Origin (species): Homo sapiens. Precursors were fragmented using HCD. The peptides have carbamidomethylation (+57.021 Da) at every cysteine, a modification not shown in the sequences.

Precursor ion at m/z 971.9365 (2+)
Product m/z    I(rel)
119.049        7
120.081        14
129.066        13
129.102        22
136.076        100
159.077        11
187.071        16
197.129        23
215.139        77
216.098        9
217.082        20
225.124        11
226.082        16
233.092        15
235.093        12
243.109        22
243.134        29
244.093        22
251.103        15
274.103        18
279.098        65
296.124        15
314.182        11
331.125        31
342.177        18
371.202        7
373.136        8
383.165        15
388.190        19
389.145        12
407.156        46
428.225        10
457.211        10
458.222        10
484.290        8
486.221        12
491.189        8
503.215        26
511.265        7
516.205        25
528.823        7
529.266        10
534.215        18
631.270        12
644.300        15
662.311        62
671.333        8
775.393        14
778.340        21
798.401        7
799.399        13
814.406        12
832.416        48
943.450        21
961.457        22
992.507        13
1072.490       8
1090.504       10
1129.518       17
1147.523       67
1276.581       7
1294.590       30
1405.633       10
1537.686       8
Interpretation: EIYDQFGEEGLKGGAGGTD (near certain, 99%)
Elemental formula: C83H123N21O33 | Intensity explained: 79% | Bond coverage: 11 of 18 | Protein: DnaJ homolog subfamily B member 4 (DNAJB4, Q9UDY4) | Residues: 62-80 | Measured neutral mass: 1941.858 Da | Order taken from the database: E1-I2, D4-Q5, G13-G17, T18-D19
Fragment assignments:
235.093 y2
534.215 y7
662.311 y8
775.393 y9
832.416 y10
961.457 y11
1090.504 y12
1147.523 y13
1294.590 y14
1537.686 y16
243.134 b2
217.082 y2-18
274.103 y3-18
331.125 y4-18
516.205 y7-18
644.300 y8-18
814.406 y10-18
943.450 y11-18
1072.490 y12-18
1129.518 y13-18
1276.581 y14-18
1405.633 y15-17
225.124 b2-18
388.190 b3-18
503.215 b4-18
631.270 b5-18
778.340 b6-18
215.139 a2
129.066 internal GA
159.077 internal GT
187.071 internal GE
216.098 internal GGT
243.109 internal GGAG
244.093 internal DQ
251.103 internal YD-28
279.098 internal YD
314.182 internal KGGA
373.136 internal GEEG
407.156 internal YDQ
120.081 F immonium
136.076 Y immonium